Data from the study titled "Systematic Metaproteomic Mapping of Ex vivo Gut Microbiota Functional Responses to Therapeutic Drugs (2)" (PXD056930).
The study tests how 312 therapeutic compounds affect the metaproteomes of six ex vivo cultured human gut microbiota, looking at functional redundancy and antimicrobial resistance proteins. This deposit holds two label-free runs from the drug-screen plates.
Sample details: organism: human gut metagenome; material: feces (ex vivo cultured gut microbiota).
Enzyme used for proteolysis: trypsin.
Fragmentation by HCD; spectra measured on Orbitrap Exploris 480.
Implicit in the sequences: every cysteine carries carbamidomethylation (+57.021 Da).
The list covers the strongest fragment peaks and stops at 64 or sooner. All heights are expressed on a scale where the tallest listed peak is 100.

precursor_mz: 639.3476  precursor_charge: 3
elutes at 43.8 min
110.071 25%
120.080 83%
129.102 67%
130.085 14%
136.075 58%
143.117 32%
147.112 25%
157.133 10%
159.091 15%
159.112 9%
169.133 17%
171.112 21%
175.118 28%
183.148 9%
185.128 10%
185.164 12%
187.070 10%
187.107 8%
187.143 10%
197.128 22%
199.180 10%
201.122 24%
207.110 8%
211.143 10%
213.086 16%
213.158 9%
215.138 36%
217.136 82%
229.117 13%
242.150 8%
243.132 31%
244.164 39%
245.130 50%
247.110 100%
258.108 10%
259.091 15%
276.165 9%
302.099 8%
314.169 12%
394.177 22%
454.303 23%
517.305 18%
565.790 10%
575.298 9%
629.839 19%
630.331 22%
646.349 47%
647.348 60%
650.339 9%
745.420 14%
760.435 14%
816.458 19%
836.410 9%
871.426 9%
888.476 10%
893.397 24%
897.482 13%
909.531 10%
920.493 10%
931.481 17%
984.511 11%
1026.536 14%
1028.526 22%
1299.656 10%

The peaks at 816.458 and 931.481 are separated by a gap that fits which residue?
The gap comes to 115.023. The residue that fits is aspartate (D), residue mass 115.027.

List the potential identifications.
* IEALKADFPDAVEQLTR, good

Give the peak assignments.
120.080 is imm F; 175.118 is y1; 215.138 is a2; 243.132 is b2; 276.165 is y2; 314.169 is b3; 517.305 is y4; 646.349 is y5; 745.420 is y6; 816.458 is y7; 888.476 is b8; 931.481 is y8; 1028.526 is y9
Probably co-isolated: MLEEISSVEHIPEFVR (3+), giving 245.130 is b2; 647.348 is y5; 760.435 is y6; 1026.536 is y8; 1299.656 is y11